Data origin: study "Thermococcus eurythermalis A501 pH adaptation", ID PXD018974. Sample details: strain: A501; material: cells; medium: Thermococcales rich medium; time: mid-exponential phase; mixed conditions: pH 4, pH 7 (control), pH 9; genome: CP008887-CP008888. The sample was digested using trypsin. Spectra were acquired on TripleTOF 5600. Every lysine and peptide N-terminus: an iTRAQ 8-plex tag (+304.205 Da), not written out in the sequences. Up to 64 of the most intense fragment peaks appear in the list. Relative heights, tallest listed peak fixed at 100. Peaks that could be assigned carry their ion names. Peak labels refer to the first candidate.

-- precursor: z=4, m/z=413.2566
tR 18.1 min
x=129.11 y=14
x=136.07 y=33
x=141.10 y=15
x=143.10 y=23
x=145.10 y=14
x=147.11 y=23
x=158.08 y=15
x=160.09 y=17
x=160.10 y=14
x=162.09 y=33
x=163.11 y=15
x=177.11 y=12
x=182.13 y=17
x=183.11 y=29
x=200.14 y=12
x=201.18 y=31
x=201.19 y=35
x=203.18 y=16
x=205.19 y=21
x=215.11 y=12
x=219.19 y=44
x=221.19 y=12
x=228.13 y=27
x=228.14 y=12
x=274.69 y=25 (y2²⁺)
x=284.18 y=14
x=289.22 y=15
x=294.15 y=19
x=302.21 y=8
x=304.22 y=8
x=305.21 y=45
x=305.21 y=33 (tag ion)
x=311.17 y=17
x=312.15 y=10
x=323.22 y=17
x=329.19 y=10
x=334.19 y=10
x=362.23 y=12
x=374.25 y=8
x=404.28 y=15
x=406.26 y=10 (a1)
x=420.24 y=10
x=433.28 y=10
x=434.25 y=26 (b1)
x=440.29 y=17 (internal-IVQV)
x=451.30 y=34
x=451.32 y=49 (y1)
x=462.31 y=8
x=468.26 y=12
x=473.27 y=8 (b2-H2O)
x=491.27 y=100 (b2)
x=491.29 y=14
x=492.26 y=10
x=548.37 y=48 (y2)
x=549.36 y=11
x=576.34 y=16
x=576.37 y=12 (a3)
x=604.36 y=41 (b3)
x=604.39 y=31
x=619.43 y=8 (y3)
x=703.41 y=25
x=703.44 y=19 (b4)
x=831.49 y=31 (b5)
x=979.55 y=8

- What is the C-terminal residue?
  Lysine, symbol K.

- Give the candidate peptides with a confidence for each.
  #1 EGIVQVTAPK - confident, 99%

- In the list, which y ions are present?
  y1, y2 and y3.

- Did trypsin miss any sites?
  The peptide contains none.

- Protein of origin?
  Aspartate--tRNA(Asp) ligase (aspC, A0A097QUB1), residues 43 to 52.